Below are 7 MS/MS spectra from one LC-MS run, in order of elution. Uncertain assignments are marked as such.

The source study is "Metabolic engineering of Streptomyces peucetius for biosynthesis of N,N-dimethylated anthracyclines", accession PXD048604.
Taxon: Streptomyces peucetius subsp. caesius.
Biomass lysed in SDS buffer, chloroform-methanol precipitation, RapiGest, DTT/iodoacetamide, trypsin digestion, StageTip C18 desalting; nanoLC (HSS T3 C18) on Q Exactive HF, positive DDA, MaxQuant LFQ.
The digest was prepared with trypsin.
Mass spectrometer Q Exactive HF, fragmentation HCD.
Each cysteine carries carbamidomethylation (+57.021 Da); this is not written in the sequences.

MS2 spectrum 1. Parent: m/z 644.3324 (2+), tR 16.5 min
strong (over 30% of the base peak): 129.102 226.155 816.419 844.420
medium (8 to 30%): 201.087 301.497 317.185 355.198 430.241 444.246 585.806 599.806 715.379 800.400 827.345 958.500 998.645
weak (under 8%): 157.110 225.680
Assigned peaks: 444.25 is y4 | 430.24 is b4 | 715.38 is b7 +PST | 844.42 is b8 +E | 599.81 is b11²⁺ +PKE | 201.09 is y2-H2O | 816.42 is a8 | 226.16 is int(PK) | 355.20 is int(EPK)
Peptide call: RTTAPSTEPKEA [0.85] / RTTAPTTDPKEA [0.05]
More than one peptide fits the precursor and some of the fragments.
Elemental formula: C53H90N16O21
Neutral mass: 1286.650 Da

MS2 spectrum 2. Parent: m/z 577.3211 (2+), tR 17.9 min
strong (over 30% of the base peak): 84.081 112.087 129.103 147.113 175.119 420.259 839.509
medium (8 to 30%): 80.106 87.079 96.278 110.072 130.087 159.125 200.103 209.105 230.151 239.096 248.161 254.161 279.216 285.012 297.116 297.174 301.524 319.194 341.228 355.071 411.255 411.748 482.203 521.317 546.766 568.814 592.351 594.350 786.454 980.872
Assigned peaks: 147.11 is y1 +K | 248.16 is y2 +T | 319.19 is y3 +A | 839.51 is y8 | 420.26 is y8²⁺ | 200.10 is b2 +QA | 129.10 is y1-H2O | 130.09 is y1-NH3 | 230.15 is y2-H2O | 411.26 is y8-H2O²⁺ | 411.75 is y8-NH3²⁺ | 297.12 is b3-H2O | 254.16 is int(PR) | 521.32 is int(PRPAV) | 84.08 is imm K-NH3 | 112.09 is imm R-NH3
Peptide call: QADPRPAVATK [0.90]
Elemental formula: C49H84N16O16
Neutral mass: 1152.628 Da

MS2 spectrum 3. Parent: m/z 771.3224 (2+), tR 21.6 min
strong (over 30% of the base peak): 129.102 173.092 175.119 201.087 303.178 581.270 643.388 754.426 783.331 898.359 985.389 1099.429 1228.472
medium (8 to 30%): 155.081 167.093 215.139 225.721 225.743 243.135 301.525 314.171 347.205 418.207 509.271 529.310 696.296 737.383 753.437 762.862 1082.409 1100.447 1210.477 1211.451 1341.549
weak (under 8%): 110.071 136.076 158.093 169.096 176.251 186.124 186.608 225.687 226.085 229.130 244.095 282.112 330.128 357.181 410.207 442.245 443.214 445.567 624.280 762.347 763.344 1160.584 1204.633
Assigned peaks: no ion series assigned
Peptide call: no reliable match
Neutral mass: 1540.630 Da

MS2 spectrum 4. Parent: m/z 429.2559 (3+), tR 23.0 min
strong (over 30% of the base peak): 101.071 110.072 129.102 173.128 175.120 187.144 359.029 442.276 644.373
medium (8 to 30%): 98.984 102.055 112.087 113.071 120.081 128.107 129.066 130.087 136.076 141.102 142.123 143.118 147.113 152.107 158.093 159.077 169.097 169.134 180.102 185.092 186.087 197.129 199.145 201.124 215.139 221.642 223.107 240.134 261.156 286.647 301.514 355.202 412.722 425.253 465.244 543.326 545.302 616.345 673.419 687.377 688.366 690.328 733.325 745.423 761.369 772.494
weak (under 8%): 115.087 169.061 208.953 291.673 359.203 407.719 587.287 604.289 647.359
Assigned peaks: 175.12 is y1 +R | 543.33 is y5 | 687.38 is y7 +GS | 201.12 is b2 +TV | 158.09 is y1-NH3 | 173.13 is a2 | 112.09 is imm R-NH3
Peptide call: TVLTALGSPTAVR [0.45] / TVLTALGSTPAVR [0.20]
The peaks leave doubt about the order of one residue pair.
Neutral mass: 1284.746 Da

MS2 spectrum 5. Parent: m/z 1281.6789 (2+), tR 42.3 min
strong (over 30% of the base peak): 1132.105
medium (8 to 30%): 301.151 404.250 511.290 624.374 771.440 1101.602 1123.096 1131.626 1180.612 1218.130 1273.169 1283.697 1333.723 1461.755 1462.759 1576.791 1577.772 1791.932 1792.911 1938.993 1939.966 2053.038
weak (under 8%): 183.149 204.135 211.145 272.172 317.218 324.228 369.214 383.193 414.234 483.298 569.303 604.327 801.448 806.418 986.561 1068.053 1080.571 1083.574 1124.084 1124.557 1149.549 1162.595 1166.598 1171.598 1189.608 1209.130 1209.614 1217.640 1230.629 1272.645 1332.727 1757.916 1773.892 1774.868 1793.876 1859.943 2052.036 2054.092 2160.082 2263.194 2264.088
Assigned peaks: no ion series assigned
Peptide call: no confident match
Neutral mass: 2561.343 Da

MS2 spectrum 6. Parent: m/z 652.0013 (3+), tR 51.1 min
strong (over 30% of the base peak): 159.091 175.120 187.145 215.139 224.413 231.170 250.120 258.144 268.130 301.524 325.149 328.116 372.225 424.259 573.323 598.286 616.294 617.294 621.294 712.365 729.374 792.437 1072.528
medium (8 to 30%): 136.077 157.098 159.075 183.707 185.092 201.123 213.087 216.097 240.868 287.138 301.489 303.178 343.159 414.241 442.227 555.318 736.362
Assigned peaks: no ion series assigned
Peptide call: unknown
Neutral mass: 1952.982 Da

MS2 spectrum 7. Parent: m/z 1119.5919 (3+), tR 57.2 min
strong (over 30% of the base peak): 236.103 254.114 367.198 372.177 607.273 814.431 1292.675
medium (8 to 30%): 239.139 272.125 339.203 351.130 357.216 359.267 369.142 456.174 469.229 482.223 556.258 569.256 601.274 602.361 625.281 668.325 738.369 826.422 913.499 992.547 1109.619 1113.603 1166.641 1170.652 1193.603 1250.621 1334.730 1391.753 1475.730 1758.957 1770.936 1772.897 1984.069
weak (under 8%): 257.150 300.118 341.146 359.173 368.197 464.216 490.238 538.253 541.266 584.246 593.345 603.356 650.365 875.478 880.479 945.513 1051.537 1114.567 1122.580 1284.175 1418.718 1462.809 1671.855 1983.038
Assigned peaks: no ion series assigned
Peptide call: no reliable match
Neutral mass: 3355.754 Da